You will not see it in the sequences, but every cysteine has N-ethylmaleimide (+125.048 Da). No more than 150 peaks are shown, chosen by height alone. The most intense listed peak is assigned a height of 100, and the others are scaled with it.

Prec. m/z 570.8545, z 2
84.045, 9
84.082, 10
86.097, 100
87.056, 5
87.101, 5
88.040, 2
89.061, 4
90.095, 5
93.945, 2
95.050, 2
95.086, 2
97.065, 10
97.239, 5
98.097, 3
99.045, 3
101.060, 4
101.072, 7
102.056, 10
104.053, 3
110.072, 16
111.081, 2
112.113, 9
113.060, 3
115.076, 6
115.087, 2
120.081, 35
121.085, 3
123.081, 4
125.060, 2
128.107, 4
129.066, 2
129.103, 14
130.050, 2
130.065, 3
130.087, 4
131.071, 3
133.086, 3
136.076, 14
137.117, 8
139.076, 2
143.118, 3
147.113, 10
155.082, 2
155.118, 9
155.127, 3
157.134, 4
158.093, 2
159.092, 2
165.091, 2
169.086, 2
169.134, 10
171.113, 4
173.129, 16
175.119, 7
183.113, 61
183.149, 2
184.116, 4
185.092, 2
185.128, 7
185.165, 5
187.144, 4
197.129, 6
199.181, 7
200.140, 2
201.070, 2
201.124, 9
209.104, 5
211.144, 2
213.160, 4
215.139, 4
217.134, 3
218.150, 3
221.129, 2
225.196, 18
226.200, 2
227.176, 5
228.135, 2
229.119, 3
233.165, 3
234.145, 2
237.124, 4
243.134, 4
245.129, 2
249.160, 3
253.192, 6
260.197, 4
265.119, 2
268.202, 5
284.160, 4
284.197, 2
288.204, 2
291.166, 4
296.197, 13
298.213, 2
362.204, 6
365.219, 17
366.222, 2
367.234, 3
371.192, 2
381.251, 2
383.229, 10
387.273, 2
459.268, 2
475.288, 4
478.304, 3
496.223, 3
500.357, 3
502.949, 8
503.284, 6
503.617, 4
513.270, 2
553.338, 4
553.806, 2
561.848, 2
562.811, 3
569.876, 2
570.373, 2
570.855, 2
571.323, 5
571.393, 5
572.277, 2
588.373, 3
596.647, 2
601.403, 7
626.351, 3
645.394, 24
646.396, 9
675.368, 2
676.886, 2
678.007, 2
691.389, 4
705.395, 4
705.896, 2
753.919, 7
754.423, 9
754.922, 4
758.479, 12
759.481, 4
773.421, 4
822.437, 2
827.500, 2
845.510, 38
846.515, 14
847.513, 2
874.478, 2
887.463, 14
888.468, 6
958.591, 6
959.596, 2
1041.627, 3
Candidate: [Delta:H(2)C(2)]-VGISLGLLAGSK (0.85) or anything else (0.15)
Share of listed intensity explained: 51%; Backbone bonds with an ion: 10 of 11; Residues the ladder does not order: V1-G2
Fragment ions: {"147.113": "y1 +K", "234.145": "y2 +S", "291.166": "y3 +G", "362.204": "y4 +A", "475.288": "y5 +L", "588.373": "y6 +L", "645.394": "y7 +G", "758.479": "y8 +L", "845.510": "y9 +S", "958.591": "y10 +I", "183.113": "b2 +[Delta:H(2)C(2)]-VG", "296.197": "b3 +I", "383.229": "b4 +S", "553.338": "b6 +LG", "129.103": "y1-H2O", "130.087": "y1-NH3", "827.500": "y9-H2O", "365.219": "b4-H2O", "478.304": "b5-H2O", "98.097": "a1", "155.118": "a2", "268.202": "a3", "561.848": "precursor-H2O++", "570.855": "precursor++", "101.072": "int. AG-CO", "129.066": "int. AG", "143.118": "int. GI-CO", "157.134": "int. LA-CO", "171.113": "int. GI", "173.129": "int. IS-CO", "185.128": "int. LA", "199.181": "int. LL-CO", "201.124": "int. IS", "227.176": "int. LL", "284.197": "int. LGL", "298.213": "int. LLA", "84.082": "immonium K-NH3", "86.097": "immonium L/I", "87.101": "immonium L/I isotope", "184.116": "b2 isotope", "366.222": "b4-H2O isotope", "646.396": "y7 isotope", "759.481": "y8 isotope", "846.515": "y9 isotope", "847.513": "y9 2nd isotope", "959.596": "y10 isotope"}

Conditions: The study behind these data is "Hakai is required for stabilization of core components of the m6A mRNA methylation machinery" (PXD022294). The sample was sourced from Drosophila melanogaster. Conditions of this sample: strain: S2R+; material: cells; silac mix: Hakai knockdown (heavy) vs lacZ control knockdown (light), forward. Digestion enzyme: trypsin. Acquisition details: instrument Q Exactive Plus, fragmentation HCD.